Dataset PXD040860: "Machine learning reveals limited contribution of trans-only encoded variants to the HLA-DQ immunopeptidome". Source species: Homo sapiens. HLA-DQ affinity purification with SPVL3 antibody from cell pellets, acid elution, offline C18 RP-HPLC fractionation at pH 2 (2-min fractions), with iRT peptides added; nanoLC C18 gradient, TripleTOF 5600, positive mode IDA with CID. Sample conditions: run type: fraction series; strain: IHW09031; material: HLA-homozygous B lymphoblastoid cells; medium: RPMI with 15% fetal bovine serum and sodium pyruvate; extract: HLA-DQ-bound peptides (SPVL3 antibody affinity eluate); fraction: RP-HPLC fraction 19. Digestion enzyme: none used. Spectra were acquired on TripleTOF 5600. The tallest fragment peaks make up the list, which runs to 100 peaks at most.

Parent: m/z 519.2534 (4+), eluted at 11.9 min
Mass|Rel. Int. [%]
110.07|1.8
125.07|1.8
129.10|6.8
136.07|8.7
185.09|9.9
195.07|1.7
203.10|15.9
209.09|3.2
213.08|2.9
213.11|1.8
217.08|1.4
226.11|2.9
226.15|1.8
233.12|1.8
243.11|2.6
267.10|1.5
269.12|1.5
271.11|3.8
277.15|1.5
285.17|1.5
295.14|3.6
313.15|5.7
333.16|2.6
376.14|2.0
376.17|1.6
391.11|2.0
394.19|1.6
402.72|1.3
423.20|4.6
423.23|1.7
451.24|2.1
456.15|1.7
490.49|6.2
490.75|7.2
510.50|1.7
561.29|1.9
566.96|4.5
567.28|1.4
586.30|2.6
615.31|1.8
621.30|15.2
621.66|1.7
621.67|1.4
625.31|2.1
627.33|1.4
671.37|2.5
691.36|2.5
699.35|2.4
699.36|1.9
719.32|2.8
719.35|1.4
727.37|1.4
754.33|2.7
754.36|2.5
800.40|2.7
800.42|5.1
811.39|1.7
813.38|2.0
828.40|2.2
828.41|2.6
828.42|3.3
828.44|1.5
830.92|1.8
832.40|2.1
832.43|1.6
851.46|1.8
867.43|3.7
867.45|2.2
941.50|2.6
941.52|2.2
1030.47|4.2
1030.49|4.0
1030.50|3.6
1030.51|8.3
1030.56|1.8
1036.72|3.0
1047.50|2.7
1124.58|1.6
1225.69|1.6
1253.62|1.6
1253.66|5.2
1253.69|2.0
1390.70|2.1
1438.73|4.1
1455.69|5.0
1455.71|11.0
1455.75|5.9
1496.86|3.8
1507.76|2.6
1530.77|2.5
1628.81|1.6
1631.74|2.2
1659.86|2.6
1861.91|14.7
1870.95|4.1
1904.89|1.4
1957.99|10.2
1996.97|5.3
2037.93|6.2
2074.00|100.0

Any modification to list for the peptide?
No.

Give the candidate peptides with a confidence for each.
DPYDKPNTIYIERHEPS
Reliability: very strong, 99%
Other candidates: nothing close

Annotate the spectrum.
y2 = 203.10 | y5 = 625.31 | y5++ = 313.15 | y6 = 754.36 | y7 = 867.43 | y8 = 1030.49 | y12 = 1455.71 | y14+++ = 566.96 | y15 = 1861.91 | y15+++ = 621.30 | y16++++ = 490.49 | b2 = 213.08 | b3 = 376.14 | y12-NH3 = 1438.73 | y12-H2O++ = 719.35 | b2-H2O = 195.07 | a2 = 185.09 | p = 2074.00 | H immonium = 110.07 | Y immonium = 136.07 | y16++++ isotope = 490.75